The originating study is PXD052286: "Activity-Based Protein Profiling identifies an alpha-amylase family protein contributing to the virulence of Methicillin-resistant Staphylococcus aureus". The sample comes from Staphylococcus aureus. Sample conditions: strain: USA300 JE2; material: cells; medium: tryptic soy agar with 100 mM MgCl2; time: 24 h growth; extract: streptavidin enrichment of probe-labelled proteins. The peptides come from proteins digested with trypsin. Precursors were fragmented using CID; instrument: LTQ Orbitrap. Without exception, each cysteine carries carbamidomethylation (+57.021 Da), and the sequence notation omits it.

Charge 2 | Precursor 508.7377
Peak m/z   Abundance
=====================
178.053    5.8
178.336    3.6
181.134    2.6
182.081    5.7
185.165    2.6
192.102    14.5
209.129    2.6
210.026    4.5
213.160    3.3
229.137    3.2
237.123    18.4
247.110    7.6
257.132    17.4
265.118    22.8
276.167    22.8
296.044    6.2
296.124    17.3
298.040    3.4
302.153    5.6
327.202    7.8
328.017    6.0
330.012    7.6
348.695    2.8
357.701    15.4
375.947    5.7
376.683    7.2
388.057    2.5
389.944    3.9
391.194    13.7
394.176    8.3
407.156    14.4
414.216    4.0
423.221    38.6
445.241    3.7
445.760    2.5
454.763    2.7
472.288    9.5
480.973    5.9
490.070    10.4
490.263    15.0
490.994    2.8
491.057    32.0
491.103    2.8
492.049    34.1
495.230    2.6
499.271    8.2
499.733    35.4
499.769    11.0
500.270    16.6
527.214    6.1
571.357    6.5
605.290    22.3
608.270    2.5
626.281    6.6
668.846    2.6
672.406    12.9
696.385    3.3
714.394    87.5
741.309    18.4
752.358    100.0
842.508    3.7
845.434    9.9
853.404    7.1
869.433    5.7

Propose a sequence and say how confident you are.
YTFDVDTR
Match probability: 0.99

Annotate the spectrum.
* 237.123 = a2
* 247.110 = b2-H2O
* 265.118 = b2
* 276.167 = y2
* 376.683 = y6^2+
* 391.194 = y3
* 394.176 = b3-H2O
* 490.263 = y4
* 499.733 = prec-H2O^2+
* 527.214 = b4
* 605.290 = y5
* 608.270 = b5-H2O
* 626.281 = b5
* 741.309 = b6
* 752.358 = y6
* 853.404 = y7

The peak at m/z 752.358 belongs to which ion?
What appears at m/z 752.358 is y6, namely the last 6 residues (FDVDTR), charge 1+.

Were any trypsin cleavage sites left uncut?
Missed cleavages: none.

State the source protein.
Large ribosomal subunit protein uL23 (rplW, Q99S23), residues 25 to 32.

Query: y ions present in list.
y2, y3, y4, y5, y6 and y7.